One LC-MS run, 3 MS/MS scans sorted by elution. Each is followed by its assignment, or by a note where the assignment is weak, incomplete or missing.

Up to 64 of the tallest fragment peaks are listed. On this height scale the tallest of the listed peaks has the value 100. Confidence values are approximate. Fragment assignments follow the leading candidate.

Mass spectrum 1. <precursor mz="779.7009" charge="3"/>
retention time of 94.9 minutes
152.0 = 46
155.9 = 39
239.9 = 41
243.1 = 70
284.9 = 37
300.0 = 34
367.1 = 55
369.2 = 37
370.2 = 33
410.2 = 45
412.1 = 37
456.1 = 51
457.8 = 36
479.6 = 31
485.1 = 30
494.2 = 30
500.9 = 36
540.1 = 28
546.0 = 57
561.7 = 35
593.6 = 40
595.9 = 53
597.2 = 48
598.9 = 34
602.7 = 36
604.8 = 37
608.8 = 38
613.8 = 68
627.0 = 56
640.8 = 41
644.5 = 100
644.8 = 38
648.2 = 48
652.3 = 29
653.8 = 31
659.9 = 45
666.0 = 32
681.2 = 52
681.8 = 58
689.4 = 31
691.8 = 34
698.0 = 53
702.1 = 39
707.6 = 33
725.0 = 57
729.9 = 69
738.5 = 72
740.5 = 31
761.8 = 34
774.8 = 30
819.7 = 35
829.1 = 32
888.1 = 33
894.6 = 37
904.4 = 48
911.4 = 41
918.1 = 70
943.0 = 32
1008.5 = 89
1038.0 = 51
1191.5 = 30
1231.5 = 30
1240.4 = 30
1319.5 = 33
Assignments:
  155.9 y1
  243.1 y2
  1191.5 y11
  1319.5 y12
  608.8 b13^2
  644.5 b14^2
  652.3 y12-NH3^2
Suggested sequence: GGSTSLQDGDVKAAVDFM(ox)VAQSH isolated at M+1, speculative

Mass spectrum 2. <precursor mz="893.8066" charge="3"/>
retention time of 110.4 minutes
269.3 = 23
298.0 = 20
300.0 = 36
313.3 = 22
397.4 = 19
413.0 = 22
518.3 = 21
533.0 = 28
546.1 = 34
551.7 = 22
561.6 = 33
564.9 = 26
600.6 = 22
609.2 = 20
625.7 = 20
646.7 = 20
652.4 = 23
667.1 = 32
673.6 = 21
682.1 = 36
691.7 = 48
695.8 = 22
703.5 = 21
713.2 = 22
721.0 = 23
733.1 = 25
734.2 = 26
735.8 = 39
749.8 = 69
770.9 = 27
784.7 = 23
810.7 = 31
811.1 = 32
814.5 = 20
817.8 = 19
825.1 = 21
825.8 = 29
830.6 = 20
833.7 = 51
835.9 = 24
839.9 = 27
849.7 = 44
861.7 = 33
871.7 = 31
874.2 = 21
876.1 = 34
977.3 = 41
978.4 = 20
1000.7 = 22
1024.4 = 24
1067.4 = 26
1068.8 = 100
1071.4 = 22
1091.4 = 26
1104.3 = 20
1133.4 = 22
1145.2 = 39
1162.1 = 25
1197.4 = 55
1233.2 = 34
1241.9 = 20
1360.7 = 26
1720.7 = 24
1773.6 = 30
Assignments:
  825.8 y8
  546.1 y11^2
  1133.4 y22^2
  1197.4 y23^2
  833.7 b7
  830.6 b16^2
  977.3 b19^2
  397.4 b4-NH3
Suggested sequence: VSVQQYQTDLANAGLAGHVVGPQAVR isolated at M+1, tentative

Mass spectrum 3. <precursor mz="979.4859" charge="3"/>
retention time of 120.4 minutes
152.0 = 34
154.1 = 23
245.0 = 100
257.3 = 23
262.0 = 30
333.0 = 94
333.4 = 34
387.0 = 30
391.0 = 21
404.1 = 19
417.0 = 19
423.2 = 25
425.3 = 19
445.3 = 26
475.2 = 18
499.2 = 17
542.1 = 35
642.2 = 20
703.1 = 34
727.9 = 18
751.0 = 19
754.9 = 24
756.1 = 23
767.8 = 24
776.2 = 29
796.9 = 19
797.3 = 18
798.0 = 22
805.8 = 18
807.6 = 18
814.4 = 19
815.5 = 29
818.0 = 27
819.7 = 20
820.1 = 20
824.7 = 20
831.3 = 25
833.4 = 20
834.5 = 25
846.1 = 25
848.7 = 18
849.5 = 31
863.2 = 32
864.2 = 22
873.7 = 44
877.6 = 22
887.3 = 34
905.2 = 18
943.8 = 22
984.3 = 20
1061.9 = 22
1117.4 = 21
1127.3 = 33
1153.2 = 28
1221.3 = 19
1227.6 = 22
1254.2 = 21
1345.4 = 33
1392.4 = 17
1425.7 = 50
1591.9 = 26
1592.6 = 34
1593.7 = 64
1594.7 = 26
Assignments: none made
Suggested sequence: no confident match

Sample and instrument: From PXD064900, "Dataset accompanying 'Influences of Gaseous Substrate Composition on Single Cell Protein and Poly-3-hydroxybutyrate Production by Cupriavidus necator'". The material is from Cupriavidus necator H16. Cupriavidus necator was grown in bioreactors on different H2:CO2 gas ratios (1:1, 3:1, 8:1) to study single cell protein and PHB production. Cell pellets were sampled on days 0, 1 and 7 for label-free proteomics to compare protein expression across gas ratios and time. Cell lysis and trypsin digestion by pressure cycling; nanoLC 240 min on Ultimate 3000 with Orbitrap Fusion Lumos, data-dependent OT-IT acquisition; label-free quantification in Proteome Discoverer. Sample conditions: strain: H16 (ATCC 17699); material: cell pellet; medium: defined minimal medium DSM 55 modified. Proteins were proteolysed with trypsin. The experiment used Orbitrap Fusion Lumos as its mass spectrometer. MS2 resolution: low (0.5 m/z tolerance).